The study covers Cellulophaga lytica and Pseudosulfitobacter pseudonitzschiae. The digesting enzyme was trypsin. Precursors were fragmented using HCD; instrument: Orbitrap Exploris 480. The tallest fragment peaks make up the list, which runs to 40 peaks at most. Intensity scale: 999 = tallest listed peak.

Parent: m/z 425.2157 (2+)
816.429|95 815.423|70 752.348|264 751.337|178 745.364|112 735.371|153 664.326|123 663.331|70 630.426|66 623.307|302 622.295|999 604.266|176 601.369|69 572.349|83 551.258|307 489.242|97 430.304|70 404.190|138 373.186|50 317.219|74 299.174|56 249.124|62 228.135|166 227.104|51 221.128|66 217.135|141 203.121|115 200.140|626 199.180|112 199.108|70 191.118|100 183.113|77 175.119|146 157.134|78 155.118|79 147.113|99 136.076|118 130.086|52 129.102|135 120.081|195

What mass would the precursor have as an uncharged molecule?
Using (m/z − 1.00728) × 2, the mass is 848.417 Da.

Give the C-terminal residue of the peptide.
Arginine, R.

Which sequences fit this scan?
NIAFGGDR (99%)

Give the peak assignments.
622.295 -> y6 | 200.140 -> a2 | 551.258 -> y5 | 120.081 -> Imm-F | 228.135 -> b2 | 175.119 -> y1 | 404.190 -> y4 | 299.174 -> b3